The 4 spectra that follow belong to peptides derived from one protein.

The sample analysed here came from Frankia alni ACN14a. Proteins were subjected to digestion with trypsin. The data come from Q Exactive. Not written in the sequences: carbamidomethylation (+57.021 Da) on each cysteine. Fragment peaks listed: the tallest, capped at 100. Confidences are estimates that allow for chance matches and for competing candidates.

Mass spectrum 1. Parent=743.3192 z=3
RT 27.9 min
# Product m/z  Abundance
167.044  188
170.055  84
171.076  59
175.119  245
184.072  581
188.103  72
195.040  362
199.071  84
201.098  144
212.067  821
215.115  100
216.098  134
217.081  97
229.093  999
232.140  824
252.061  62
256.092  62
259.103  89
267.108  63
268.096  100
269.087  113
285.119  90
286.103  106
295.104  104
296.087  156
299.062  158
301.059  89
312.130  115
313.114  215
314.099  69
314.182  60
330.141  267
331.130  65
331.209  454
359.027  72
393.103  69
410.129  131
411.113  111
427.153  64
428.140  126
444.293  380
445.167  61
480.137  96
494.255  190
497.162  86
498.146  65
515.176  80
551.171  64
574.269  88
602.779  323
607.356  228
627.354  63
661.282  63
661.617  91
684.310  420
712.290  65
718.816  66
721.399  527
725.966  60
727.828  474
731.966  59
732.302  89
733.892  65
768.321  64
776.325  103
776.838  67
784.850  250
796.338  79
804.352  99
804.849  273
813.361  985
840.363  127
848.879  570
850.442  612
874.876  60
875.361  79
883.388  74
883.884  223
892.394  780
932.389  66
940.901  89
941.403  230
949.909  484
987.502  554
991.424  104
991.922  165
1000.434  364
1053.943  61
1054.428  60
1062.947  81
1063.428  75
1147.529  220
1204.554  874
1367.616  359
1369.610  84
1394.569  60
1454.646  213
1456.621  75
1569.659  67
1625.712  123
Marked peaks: 175.119 [y1 +R], 232.140 [y2 +G], 331.209 [y3 +V], 444.293 [y4 +L], 607.356 [y5 +Y], 721.399 [y6 +N], 850.442 [y7 +E], 987.502 [y8 +H], 494.255 [y8 2+], 1147.529 [y9 +C], 574.269 [y9 2+], 1204.554 [y10 +G], 602.779 [y10 2+], 1367.616 [y11 +Y], 684.310 [y11 2+], 1454.646 [y12 +S], 727.828 [y12 2+], 784.850 [y13 2+ +N], 1625.712 [y14 +G], 813.361 [y14 2+], 848.879 [y15 2+ +A], 892.394 [y16 2+ +S], 949.909 [y17 2+ +D], 1000.434 [y18 2+ +T], 229.093 [b2 +NN], 330.141 [b3 +T], 445.167 [b4 +D], 215.115 [y2-NH3], 314.182 [y3-NH3], 718.816 [y12-H2O 2+], 804.352 [y14-H2O 2+], 804.849 [y14-NH3 2+], 840.363 [y15-NH3 2+], 883.388 [y16-H2O 2+], 883.884 [y16-NH3 2+], 940.901 [y17-H2O 2+], 941.403 [y17-NH3 2+], 991.424 [y18-H2O 2+], 991.922 [y18-NH3 2+], 212.067 [b2-NH3], 312.130 [b3-H2O], 313.114 [b3-NH3], 427.153 [b4-H2O], 428.140 [b4-NH3], 515.176 [b5-NH3], 201.098 [a2], 188.103 [int(NT-CO)], 199.071 [int(TD-H2O)], 216.098 [int(NT)], 217.081 [int(TD)], 259.103 [int(GNS)], 267.108 [int(HE)]
Best candidate: NNTDSAGNSYGCHENYLVGR 99%

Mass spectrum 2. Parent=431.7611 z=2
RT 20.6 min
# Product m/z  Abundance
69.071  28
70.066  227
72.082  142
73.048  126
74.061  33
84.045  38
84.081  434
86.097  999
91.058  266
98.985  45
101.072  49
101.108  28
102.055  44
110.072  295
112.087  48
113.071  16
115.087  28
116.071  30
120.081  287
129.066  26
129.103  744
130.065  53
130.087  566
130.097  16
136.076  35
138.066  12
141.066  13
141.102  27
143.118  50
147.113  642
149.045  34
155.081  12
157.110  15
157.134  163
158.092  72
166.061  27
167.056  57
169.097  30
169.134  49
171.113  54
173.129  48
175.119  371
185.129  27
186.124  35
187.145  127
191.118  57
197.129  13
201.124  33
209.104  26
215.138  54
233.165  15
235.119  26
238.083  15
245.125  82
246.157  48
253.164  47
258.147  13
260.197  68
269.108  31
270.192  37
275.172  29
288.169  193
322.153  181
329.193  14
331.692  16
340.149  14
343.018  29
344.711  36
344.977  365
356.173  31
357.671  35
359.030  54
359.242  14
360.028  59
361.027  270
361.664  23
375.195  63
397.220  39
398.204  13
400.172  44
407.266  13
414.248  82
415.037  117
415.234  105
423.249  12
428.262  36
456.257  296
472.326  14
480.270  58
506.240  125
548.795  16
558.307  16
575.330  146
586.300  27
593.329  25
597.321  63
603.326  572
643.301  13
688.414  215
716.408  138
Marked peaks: 147.113 [y1 +K], 260.197 [y2 +I], 407.266 [y3 +F], 593.329 [y5 +GE], 270.192 [b2 +LR], 456.257 [b4 +GE], 603.326 [b5 +F], 716.408 [b6 +I], 129.103 [y1-H2O], 130.087 [y1-NH3], 253.164 [b2-NH3], 586.300 [b5-NH3], 428.262 [a4], 575.330 [a5], 688.414 [a6], 423.249 [prec-NH3 2+], 84.045 [immonium E-H2O], 84.081 [immonium K-NH3], 86.097 [immonium L/I], 101.108 [immonium K], 102.055 [immonium E], 112.087 [immonium R-NH3], 120.081 [immonium F]
Best candidate: LRGEFIK 95%

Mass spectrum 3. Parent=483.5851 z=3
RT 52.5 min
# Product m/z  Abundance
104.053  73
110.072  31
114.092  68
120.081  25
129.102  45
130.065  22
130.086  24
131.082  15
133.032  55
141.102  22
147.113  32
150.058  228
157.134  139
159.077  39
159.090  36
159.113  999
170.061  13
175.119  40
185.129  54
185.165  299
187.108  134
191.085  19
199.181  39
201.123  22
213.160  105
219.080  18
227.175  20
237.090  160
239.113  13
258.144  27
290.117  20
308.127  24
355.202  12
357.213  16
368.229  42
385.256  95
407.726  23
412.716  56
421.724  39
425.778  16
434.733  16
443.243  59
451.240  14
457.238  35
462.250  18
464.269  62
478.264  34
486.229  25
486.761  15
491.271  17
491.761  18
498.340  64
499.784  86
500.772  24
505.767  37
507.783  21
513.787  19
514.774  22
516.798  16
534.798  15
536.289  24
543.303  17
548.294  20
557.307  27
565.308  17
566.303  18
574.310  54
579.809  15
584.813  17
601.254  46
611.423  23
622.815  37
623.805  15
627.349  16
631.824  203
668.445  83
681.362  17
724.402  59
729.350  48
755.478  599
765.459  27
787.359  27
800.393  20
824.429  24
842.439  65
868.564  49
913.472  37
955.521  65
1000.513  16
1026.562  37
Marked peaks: 150.058 [y1 +M], 237.090 [y2 +S], 308.127 [y3 +A], 516.798 [y9 2+], 574.310 [y10 2+ +D], 631.824 [y11 2+ +D], 681.362 [y12 2+ +V], 187.108 [b2 +SV], 787.359 [b7], 514.774 [b9 2+ +KL], 219.080 [y2-H2O], 290.117 [y3-H2O], 565.308 [y10-H2O 2+], 622.815 [y11-H2O 2+], 505.767 [b9-H2O 2+], 159.113 [a2], 486.229 [int(VDDR)], 104.053 [immonium M]
Best candidate: SVDDRVDKLIASM 99%
Probable second peptide in the scan: VLSGLIPLR (2+, m/z 484.32): 175.119 [y1], 213.160 [b2], 357.213 [b4], 385.256 [y3], 498.340 [y4], 611.423 [y5], 668.445 [y6], 755.478 [y7], 868.564 [y8]

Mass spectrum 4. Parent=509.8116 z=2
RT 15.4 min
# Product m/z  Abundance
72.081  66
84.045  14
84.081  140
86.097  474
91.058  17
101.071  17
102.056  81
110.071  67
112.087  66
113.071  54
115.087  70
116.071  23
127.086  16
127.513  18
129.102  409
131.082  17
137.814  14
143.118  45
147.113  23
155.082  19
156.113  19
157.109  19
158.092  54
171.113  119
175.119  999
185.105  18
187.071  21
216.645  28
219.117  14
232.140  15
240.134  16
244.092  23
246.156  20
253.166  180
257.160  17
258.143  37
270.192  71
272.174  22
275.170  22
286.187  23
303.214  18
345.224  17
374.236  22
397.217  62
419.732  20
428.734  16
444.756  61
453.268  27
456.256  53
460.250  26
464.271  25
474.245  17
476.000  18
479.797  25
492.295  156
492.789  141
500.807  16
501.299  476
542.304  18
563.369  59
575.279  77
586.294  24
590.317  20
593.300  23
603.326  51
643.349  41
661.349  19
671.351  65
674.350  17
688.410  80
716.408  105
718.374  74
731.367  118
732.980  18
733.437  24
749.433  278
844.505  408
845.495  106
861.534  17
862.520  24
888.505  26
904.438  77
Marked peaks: 175.119 [y1 +R], 303.214 [y2 +K], 563.369 [y4 +FI], 749.433 [y6 +GE], 453.268 [y7 2+ +R], 270.192 [b2 +LR], 456.256 [b4 +GE], 603.326 [b5 +F], 716.408 [b6 +I], 844.505 [b7 +K], 157.109 [y1-H2O], 158.092 [y1-NH3], 286.187 [y2-NH3], 888.505 [y7-NH3], 444.756 [y7-NH3 2+], 253.166 [b2-NH3], 586.294 [b5-NH3], 688.410 [a6], 500.807 [prec-H2O 2+], 501.299 [prec-NH3 2+], 187.071 [int(GE)], 84.045 [immonium E-H2O], 84.081 [immonium K-NH3], 86.097 [immonium L/I], 102.056 [immonium E], 112.087 [immonium R-NH3]
Best candidate: LRGEFIKR 99%

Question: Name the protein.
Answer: Pup--protein ligase (pafA, Q0RLT2).

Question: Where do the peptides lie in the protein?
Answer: NNTDSAGNSYGCHENYLVGR (111-130), LRGEFIK (400-406), LRGEFIKR (400-407), SVDDRVDKLIASM (440-452).

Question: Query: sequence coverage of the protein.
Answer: 9%, that is 41 of 452 residues.